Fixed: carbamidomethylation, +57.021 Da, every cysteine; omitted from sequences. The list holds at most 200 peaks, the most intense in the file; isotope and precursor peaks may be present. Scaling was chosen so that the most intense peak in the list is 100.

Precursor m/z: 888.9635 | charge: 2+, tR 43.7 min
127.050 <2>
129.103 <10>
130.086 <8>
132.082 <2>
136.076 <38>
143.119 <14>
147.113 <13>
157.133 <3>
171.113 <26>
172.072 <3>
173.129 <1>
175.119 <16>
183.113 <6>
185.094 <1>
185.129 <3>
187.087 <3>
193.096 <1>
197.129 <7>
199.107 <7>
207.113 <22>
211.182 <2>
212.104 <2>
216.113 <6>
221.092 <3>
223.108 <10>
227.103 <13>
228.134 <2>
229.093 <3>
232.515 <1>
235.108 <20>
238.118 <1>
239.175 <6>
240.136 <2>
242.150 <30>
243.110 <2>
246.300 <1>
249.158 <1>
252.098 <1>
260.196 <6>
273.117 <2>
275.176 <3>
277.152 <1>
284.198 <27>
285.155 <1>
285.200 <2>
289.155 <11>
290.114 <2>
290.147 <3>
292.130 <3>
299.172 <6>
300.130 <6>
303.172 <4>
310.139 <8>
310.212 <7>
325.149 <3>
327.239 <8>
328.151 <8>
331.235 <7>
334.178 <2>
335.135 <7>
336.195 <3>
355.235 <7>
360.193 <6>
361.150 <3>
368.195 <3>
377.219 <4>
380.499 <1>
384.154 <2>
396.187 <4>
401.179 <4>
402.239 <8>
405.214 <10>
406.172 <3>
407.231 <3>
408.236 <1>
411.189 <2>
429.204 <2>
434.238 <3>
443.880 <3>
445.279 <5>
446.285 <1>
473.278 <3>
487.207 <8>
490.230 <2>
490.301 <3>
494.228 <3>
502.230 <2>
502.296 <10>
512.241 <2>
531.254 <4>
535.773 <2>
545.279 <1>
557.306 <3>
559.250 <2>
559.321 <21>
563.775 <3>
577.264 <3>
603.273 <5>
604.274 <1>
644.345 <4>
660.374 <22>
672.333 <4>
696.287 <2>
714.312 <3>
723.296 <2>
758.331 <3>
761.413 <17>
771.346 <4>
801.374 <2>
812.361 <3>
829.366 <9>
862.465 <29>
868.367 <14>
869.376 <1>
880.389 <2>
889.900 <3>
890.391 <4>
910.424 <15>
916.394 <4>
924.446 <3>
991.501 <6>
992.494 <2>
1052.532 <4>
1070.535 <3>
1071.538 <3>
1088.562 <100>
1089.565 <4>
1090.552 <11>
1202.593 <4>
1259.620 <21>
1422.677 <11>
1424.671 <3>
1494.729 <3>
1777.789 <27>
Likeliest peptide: IGIAYGNPETTTGGNALK
Match probability: 0.99
Chemical formula: C77H125N21O27
Cleavages seen: 16 of 17
Protein: Protein RecA (recA, A0AA87NQ37)
Order taken from the database: I1-G2
Identified fragments: 129.103 y1-H2O, 130.086 y1-NH3, 136.076 imm Y, 143.119 a2, 147.113 y1, 157.133 int. IA-CO, 171.113 b2, 172.072 int. GN, 185.129 int. IA, 193.096 int. YG-CO, 199.107 int. PE-CO, 207.113 int. AY-CO, 212.104 int. NP, 221.092 int. YG, 227.103 int. PE, 229.093 int. GGN, 235.108 int. AY, 242.150 int. GIA, 243.110 int. GNA, 260.196 y2, 284.198 b3, 285.200 b3 isotope, 292.130 int. AYG, 299.172 int. NAL, 300.130 int. GGNA, 310.139 int. PET-H2O, 327.239 a4, 328.151 int. PET, 331.235 y3, 335.135 int. YGN, 355.235 b4, 405.214 int. GIAY, 406.172 int. AYGN, 445.279 y4, 446.285 y4 isotope, 502.296 y5, 535.773 y11-H2O 2+, 557.306 b6-H2O, 559.321 y6, 660.374 y7, 672.333 b7-NH3, 761.413 y8, 862.465 y9, 991.501 y10, 1070.535 y11-H2O, 1071.538 y11-H2O isotope, 1088.562 y11, 1089.565 y11 isotope, 1202.593 y12, 1259.620 y13, 1422.677 y14

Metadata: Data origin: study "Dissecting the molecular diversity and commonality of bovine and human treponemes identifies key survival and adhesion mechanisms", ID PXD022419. The sample: material: cell pellet. Proteolysis: trypsin. Instrument used: Q Exactive.